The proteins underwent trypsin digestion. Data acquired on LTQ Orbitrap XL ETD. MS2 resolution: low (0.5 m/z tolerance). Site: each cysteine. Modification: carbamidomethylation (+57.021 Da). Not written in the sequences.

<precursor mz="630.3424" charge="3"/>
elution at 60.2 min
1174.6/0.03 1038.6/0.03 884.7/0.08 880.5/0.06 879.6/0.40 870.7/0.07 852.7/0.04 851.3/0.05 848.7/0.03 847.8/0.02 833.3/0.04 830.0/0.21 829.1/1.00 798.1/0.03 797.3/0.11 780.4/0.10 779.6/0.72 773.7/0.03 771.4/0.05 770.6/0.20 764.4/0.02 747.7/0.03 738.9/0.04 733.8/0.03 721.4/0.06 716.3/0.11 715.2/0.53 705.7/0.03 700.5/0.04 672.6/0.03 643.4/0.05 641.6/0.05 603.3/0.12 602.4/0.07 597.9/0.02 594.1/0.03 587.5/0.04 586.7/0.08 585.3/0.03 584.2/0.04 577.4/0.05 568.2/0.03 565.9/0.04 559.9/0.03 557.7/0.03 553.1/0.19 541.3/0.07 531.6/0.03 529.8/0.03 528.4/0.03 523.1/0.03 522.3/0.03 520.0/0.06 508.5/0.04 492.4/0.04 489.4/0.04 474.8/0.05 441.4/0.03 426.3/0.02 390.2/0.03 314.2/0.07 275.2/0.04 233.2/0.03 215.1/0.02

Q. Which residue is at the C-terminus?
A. Lysine (K).

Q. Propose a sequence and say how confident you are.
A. MTVEM(+15.99)ENPLILLVDKK
Est. probability: 0.99

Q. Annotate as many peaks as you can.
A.
ion	m/z
b(2)-H2O	215.1
b(2)	233.2
y(2)	275.2
y(3)	390.2
y(4)	489.4
y(14)^3	553.1
y(5)	602.4
y(11)^2	641.6
y(12)^2	715.2
y(13)-H2O^2	770.6
y(13)^2	779.6
y(14)^2	829.1
b(7)-H2O	833.3
b(7)	851.3
y(15)^2	879.6
y(9)	1038.6
b(10)	1174.6

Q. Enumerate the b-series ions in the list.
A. b2, b7 and b10.

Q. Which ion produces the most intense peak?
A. Assignment for m/z 829.1: y(14)^2, i.e. the last 14 residues (VEMENPLILLVDKK), charge 2+.